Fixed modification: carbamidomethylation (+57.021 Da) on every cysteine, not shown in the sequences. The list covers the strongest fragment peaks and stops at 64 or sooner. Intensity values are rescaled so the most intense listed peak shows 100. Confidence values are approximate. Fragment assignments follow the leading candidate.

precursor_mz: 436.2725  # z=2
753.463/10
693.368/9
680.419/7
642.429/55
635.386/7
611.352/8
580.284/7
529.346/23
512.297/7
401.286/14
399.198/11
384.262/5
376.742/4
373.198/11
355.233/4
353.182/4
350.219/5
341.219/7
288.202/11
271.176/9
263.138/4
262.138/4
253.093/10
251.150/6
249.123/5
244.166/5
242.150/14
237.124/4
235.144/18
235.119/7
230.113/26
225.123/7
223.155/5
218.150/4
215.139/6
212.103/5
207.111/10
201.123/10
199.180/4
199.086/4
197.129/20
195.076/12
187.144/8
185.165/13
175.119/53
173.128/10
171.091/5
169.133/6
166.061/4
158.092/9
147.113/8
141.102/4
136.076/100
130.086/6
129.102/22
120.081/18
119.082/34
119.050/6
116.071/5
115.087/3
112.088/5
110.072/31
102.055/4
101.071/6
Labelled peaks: y1 175.119 | y2 288.202 | y3 401.286 | y4 529.346 | y5 642.429 | b2 230.113 | y1-NH3 158.092 | y2-NH3 271.176 | y3-NH3 384.262 | y6-NH3 753.463 | b2-H2O 212.103 | internal LQI 355.233 | imm. Q 101.071 | imm. R-NH3 112.088
Peptide call: TQLQILR, 99%
Modified residues: none
Chemical formula: C38H70N12O11
Monoisotopic mass: 870.5287 Da
Intensity explained: 31%
Backbone bonds with an ion: 5 of 6
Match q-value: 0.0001
From protein: Cullin binding protein CanA (NCU08875, V5IKW9)
Neutral mass: 870.530 Da
Order taken from the database: T1-Q2

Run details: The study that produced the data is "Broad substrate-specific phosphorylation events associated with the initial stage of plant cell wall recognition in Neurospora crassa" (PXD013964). Species sampled: Neurospora crassa. Conditions of this sample: strain: FGSC 2489; genotype: wild type; medium: Vogel's salts, pre-grown on 2% sucrose; treatment: glucomannodextrins; dose: 2 mM; time: 2 minute. For digestion, trypsin was used. Acquisition instrument: Q Exactive.